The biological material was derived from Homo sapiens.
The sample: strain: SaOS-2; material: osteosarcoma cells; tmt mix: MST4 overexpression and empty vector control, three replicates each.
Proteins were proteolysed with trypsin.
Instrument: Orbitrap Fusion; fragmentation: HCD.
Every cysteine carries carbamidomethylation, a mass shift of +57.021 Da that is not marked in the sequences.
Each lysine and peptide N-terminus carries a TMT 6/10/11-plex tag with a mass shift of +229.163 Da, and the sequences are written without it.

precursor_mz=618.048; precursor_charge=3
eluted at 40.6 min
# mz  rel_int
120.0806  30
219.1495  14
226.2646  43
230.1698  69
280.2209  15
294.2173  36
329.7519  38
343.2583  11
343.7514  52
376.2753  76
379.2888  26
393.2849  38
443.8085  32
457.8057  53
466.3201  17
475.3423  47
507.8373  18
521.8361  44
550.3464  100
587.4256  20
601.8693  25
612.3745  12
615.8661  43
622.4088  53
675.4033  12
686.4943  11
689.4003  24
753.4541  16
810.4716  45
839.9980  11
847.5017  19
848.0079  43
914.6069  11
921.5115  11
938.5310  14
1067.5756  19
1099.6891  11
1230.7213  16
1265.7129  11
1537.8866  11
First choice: KVVEQGMFVK - 99%
Monoisotopic mass: 1851.1261 Da | Matched intensity: 72% | Cleavages seen: 9 of 9 | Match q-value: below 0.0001 | From protein: Ubiquitin carboxyl-terminal hydrolase 15 (USP15, Q9Y4E8) | Residues: 116-125 | Organism: Homo sapiens | Residues whose order the peaks leave open: none
Identified fragments:
mz,ion
376.2753,y1+
475.3423,y2+
622.4088,y3+
753.4541,y4+
810.4716,y5+
938.5310,y6+
1067.5756,y7+
1265.7129,y9+
587.4256,b1+
294.2173,b1++
686.4943,b2+
343.7514,b2++
393.2849,b3++
914.6069,b4+
457.8057,b4++
521.8361,b5++
1099.6891,b6+
550.3464,b6++
1230.7213,b7+
615.8661,b7++
689.4003,b8++
921.5115,y6-NH3+
612.3745,prec-NH3+++
120.0806,imm(F)
230.1698,tag ion